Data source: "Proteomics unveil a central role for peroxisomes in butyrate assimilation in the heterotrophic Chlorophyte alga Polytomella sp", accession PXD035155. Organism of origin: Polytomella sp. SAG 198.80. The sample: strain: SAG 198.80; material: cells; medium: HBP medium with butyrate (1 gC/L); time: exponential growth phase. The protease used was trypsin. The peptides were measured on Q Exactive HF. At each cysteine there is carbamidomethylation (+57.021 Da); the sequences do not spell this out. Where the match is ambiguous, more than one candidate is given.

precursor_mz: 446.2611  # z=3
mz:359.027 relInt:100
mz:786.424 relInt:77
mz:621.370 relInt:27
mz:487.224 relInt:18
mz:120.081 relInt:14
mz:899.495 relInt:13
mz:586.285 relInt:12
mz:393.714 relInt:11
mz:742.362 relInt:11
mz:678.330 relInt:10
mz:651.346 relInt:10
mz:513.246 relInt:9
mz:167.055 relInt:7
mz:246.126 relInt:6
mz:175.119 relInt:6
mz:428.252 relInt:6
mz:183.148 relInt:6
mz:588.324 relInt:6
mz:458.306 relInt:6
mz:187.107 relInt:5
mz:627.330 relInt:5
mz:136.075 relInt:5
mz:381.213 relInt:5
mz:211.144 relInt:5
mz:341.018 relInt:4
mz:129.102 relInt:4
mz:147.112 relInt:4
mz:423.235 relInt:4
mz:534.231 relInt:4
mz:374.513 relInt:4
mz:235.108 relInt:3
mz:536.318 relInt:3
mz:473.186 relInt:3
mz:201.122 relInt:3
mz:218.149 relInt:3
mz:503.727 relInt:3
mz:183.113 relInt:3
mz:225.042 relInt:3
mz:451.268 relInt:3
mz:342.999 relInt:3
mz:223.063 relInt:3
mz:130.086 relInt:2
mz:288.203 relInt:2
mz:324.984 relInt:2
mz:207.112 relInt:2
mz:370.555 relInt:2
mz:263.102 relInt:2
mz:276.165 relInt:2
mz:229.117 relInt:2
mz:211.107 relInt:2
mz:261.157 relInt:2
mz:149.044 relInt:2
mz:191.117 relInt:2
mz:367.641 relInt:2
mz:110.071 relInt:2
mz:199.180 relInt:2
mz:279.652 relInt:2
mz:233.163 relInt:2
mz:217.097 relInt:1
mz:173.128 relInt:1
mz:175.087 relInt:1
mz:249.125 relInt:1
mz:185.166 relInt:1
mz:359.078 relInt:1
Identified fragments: 175.119 y1 +R | 288.203 y2 +I | 451.268 y3 +Y | 588.324 y4 +H | 786.424 y6 +PT | 393.714 y6(2+) | 370.555 y9(3+) +PII | 211.107 b2-NH3 | 110.071 imm H | 136.075 imm Y
Leading candidate: LNPIIPTHYIR (confidence 0.99)
Modified residues: none
Monoisotopic mass: 1335.7663 Da
Precursor mass error: -3.6 ppm
Share of listed intensity explained: 24%
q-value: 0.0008
Source protein: Uncharacterized protein (PPAR00522_LOCUS8272, A0A7S0UXB1)
Location: 84-94
Measured neutral mass: 1335.761 Da